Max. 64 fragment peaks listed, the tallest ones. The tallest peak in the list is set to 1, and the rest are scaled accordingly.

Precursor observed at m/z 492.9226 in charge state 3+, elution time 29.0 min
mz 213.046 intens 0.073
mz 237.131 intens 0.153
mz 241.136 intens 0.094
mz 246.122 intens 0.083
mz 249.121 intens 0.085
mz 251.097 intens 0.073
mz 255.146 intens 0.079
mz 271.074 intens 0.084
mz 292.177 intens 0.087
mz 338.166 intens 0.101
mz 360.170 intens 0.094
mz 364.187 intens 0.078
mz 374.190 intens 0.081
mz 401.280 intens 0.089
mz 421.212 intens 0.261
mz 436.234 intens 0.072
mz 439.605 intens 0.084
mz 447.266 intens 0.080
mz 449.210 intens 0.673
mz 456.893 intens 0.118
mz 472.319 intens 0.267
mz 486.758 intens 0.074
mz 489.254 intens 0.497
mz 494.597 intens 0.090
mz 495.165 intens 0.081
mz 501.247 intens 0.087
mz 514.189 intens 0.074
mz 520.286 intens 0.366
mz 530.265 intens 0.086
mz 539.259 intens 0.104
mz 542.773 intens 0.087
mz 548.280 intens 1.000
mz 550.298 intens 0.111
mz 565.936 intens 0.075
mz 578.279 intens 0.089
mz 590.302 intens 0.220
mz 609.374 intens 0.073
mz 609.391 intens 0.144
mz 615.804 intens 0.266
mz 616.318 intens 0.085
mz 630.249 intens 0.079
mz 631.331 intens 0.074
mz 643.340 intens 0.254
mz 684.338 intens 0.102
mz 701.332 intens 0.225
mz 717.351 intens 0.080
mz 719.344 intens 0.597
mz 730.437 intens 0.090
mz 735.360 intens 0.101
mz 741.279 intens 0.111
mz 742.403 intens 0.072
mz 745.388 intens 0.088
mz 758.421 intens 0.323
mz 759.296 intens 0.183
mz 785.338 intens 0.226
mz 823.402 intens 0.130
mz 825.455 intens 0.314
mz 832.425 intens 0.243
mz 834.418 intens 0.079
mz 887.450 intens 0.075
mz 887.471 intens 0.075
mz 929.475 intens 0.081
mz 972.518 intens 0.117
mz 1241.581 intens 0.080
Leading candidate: RYEVPLETPHVH 0.99
Formula: C67H101N19O19
Theoretical neutral mass: 1475.7521 Da
Mass error: -4.2 ppm
Cleavages seen: 7 of 11
Measured neutral mass: 1475.746 Da
Specificity: one end was not made by the enzyme
Stretches of unproven order: R1-E3, P9-H10, V11-H12
Fragment annotation:
mz 213.046 intens 0.073 "?"
mz 237.131 intens 0.153 "?"
mz 241.136 intens 0.094 "?"
mz 246.122 intens 0.083 "?"
mz 249.121 intens 0.085 "?"
mz 251.097 intens 0.073 "?"
mz 255.146 intens 0.079 "y2"
mz 271.074 intens 0.084 "?"
mz 292.177 intens 0.087 "a2"
mz 338.166 intens 0.101 "?"
mz 360.170 intens 0.094 "?"
mz 364.187 intens 0.078 "?"
mz 374.190 intens 0.081 "y3-H2O"
mz 401.280 intens 0.089 "?"
mz 421.212 intens 0.261 "a3"
mz 436.234 intens 0.072 "?"
mz 439.605 intens 0.084 "?"
mz 447.266 intens 0.080 "?"
mz 449.210 intens 0.673 "b3"
mz 456.893 intens 0.118 "?"
mz 472.319 intens 0.267 "?"
mz 486.758 intens 0.074 "?"
mz 489.254 intens 0.497 "y4"
mz 494.597 intens 0.090 "?"
mz 495.165 intens 0.081 "?"
mz 501.247 intens 0.087 "?"
mz 514.189 intens 0.074 "?"
mz 520.286 intens 0.366 "a4"
mz 530.265 intens 0.086 "b4-H2O"
mz 539.259 intens 0.104 "?"
mz 542.773 intens 0.087 "?"
mz 548.280 intens 1.000 "b4"
mz 550.298 intens 0.111 "?"
mz 565.936 intens 0.075 "?"
mz 578.279 intens 0.089 "?"
mz 590.302 intens 0.220 "y5"
mz 609.374 intens 0.073 "?"
mz 609.391 intens 0.144 "?"
mz 615.804 intens 0.266 "?"
mz 616.318 intens 0.085 "?"
mz 630.249 intens 0.079 "?"
mz 631.331 intens 0.074 "?"
mz 643.340 intens 0.254 "?"
mz 684.338 intens 0.102 "?"
mz 701.332 intens 0.225 "y6-H2O"
mz 717.351 intens 0.080 "?"
mz 719.344 intens 0.597 "y6"
mz 730.437 intens 0.090 "?"
mz 735.360 intens 0.101 "?"
mz 741.279 intens 0.111 "?"
mz 742.403 intens 0.072 "?"
mz 745.388 intens 0.088 "?"
mz 758.421 intens 0.323 "b6"
mz 759.296 intens 0.183 "?"
mz 785.338 intens 0.226 "?"
mz 823.402 intens 0.130 "?"
mz 825.455 intens 0.314 "?"
mz 832.425 intens 0.243 "y7"
mz 834.418 intens 0.079 "?"
mz 887.450 intens 0.075 "?"
mz 887.471 intens 0.075 "b7"
mz 929.475 intens 0.081 "y8"
mz 972.518 intens 0.117 "?"
mz 1241.581 intens 0.080 "?"

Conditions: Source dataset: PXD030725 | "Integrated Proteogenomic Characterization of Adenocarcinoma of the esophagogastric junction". The sample comes from Homo sapiens. Sample details: material: esophagogastric junction tissue. Enzymatic digestion was performed using trypsin. Data were collected on autoflex.